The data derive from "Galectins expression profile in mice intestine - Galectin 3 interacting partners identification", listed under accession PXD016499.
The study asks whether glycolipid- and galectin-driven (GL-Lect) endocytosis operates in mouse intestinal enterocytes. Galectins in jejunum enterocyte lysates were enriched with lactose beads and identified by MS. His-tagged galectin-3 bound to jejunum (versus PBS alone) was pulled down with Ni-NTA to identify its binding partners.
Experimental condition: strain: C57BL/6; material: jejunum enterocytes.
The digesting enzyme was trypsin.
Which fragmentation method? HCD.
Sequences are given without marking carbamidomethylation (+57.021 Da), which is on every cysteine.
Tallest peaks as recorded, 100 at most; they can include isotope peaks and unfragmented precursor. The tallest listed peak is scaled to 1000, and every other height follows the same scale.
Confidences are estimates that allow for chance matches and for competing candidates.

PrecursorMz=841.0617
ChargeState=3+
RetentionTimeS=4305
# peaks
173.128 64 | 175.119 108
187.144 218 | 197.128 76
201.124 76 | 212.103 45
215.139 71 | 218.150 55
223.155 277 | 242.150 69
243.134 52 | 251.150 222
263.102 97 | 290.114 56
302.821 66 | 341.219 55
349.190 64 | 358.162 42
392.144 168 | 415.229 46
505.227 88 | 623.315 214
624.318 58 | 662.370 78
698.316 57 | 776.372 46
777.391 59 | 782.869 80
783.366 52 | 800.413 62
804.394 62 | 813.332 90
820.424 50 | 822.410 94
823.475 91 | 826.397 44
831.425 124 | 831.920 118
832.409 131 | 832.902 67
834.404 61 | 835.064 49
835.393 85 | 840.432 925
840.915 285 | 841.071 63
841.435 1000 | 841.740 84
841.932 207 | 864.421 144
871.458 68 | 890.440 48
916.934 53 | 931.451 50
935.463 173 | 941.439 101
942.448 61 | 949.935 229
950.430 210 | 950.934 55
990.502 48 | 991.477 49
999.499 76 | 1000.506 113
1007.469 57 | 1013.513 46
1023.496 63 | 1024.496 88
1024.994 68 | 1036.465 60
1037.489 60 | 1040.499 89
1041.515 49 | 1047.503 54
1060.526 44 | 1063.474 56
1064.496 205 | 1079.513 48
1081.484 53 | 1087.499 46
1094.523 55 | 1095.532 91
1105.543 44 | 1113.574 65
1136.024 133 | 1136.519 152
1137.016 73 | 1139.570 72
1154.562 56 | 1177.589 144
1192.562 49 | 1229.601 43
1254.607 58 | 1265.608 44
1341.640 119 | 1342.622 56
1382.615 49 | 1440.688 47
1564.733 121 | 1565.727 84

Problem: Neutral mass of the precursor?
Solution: 2520.163 Da, obtained as 3 × (m/z − 1.00728).

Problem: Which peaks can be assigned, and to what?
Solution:
* 218.150 = y2
* 349.190 = y3
* 698.316 = y6
* 813.332 = y7
* 941.439 = y8
* 1040.499 = y9
* 1139.570 = y10
* 1254.607 = y11
* 1341.640 = y12
* 1440.688 = y13
* 949.935 = y17^2
* 1136.024 = y21^2
* 1192.562 = y22^2
* 251.150 = b2
* 623.315 = b6
* 834.404 = b8
* 1081.484 = b10
* 1382.615 = b13
* 201.124 = y2-17
* 1023.496 = y9-17
* 1063.474 = b10-18
* 223.155 = a2
* 835.393 = precursor-17^3
* 624.318 = b6 iso1
* 942.448 = y8 iso1
* 950.430 = y17^2 iso1
* 950.934 = y17^2 iso2
* 1136.519 = y21^2 iso1
* 1137.016 = y21^2 iso2

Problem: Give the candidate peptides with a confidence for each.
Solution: HIGSIDPNCSVSDVVKDAYDMAK
Reliability: confident, 99%
Other contenders: none close
Probably co-isolated: FDEILEASDGIM[Oxidation]VAR [z=2] - y1 175.119, b2 263.102, b3 392.144, b4 505.227, y6 662.370, y7 777.391, y8 864.421, y9 935.463, y11 1177.589